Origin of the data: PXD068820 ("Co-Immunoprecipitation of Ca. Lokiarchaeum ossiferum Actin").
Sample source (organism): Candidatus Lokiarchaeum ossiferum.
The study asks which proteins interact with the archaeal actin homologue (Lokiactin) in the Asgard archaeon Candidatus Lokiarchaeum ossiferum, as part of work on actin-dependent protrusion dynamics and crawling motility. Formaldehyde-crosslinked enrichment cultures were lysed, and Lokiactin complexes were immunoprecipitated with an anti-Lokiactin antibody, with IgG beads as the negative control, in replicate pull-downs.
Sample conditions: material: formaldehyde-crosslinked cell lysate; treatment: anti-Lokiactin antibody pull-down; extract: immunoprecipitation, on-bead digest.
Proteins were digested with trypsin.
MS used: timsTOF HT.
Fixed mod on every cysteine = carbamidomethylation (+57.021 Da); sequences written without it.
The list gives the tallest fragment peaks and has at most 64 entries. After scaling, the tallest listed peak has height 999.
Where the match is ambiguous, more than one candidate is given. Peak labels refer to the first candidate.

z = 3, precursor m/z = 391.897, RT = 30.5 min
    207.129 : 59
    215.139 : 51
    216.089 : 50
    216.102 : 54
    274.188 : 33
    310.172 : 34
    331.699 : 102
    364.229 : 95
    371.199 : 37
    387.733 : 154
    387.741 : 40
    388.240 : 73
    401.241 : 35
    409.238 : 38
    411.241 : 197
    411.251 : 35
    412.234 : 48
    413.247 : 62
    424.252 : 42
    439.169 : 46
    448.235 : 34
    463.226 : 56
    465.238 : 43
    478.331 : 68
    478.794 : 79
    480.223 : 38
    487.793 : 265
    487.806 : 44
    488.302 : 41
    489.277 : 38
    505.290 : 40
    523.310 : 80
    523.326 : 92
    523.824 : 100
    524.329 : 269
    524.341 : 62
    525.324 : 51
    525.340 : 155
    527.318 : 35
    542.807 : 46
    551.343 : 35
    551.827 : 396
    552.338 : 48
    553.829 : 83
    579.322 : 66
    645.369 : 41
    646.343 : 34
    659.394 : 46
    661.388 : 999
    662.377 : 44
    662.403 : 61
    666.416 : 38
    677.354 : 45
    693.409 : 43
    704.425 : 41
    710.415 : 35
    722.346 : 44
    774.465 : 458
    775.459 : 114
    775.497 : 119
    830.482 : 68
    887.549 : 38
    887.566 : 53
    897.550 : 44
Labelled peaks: 274.188 (y2 +VR) | 411.251 (y3 +H) | 524.329 (y4 +L) | 661.388 (y5 +H) | 774.465 (y6 +I) | 387.741 (y6++) | 887.549 (y7 +I) | 487.793 (y8++ +S) | 523.310 (y9++ +A) | 551.827 (y10++ +G) | 478.794 (y8-H2O++)
Rank 1: AGASIIHLHVR, 99%
Formula: C52H88N18O13; Calculated mass: 1172.6778 Da; Share of listed intensity explained: 46%; Order taken from the database: V10-R11